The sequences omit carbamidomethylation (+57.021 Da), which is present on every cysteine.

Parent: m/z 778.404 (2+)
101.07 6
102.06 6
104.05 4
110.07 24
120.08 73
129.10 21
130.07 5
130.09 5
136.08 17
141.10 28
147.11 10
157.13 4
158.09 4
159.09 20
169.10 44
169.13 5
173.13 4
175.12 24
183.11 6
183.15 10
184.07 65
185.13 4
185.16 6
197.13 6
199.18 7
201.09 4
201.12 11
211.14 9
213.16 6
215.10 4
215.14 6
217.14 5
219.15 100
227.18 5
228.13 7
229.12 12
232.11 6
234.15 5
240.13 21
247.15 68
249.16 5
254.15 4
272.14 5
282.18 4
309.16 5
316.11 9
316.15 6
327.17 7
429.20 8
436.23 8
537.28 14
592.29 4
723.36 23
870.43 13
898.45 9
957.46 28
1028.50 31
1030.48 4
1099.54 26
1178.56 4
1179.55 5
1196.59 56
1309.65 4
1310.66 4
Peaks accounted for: 175.12 y_1, 436.23 y_3, 537.28 y_4, 723.36 y_5, 870.43 y_6, 957.46 y_7, 1028.50 y_8, 1099.54 y_9, 1196.59 y_10, 247.15 b_2, 158.09 y_1-NH3, 272.14 y_2-NH3, 1179.55 y_10-NH3, 219.15 a_2, 141.10 internal-PA-CO, 169.10 internal-PA, 183.15 internal-LP-CO, 185.16 internal-VL-CO, 211.14 internal-LP, 213.16 internal-VL, 240.13 internal-PAA, 282.18 internal-LPA, 120.08 F immonium, 159.09 W immonium
Interpretation: FVLPAASFWTFNR
Assignment confidence: 99%
Elemental formula: C77H106N18O17 | Matched intensity: 65% | Bond coverage: 10 of 12 | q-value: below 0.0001 | Protein: Transmembrane protein UsgS (NCU02360, Q7S4W6) | Protein positions: 219-231 | Species: Neurospora crassa | Precursor neutral mass: 1554.793 Da | Order taken from the database: F1-V2, F11-N12

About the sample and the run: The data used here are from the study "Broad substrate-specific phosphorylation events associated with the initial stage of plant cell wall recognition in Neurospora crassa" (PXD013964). Material from Neurospora crassa was analysed. Conditions of this sample: strain: FGSC 2489; genotype: wild type; medium: Vogel's salts, pre-grown on 2% sucrose; treatment: D-xylose; dose: 2 mM; time: 2 minute. Proteins were cut into peptides with trypsin. Which instrument? Q Exactive.